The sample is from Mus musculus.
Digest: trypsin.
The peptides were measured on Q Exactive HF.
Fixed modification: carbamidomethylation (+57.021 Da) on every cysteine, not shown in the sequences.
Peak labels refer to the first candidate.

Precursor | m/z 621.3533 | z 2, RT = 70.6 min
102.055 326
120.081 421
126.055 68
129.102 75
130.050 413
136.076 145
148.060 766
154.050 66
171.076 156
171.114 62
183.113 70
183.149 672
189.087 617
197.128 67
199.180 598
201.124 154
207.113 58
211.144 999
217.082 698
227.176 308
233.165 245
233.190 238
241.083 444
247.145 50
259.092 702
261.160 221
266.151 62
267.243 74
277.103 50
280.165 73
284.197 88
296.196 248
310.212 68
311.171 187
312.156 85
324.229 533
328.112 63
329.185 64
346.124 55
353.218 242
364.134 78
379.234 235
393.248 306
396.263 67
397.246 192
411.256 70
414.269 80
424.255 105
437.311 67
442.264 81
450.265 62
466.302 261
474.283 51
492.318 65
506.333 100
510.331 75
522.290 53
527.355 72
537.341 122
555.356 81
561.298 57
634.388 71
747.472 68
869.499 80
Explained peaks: 148.060 is y1 | 259.092 is y2-H2O | 199.180 is a2 | 324.229 is int(LPL) | 130.050 is y1-H2O | 102.055 is immonium E | 227.176 is b2 | 537.341 is b6-H2O | 424.255 is b5-H2O | 284.197 is b3 | 442.264 is b5 | 555.356 is b6 | 414.269 is a5 | 364.134 is y3 | 527.355 is a6 | 634.388 is b7-H2O | 747.472 is b8-H2O | 437.311 is int(LPLL) | 346.124 is y3-H2O | 277.103 is y2
Peptide call: LLGASLPLLSEE, high
Theoretical neutral mass: 1240.6915 Da
Mass error: +0.5 ppm
Matched intensity: 36%
Bonds covered: 7 of 11
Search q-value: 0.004
From protein: Myb-binding protein 1A (Mybbp1a, Q7TPV4)
Species: Mus musculus
Measured neutral mass: 1240.692 Da
Cleavage: one end was not made by the enzyme
Residues the ladder does not order: A4-S5, P7-L9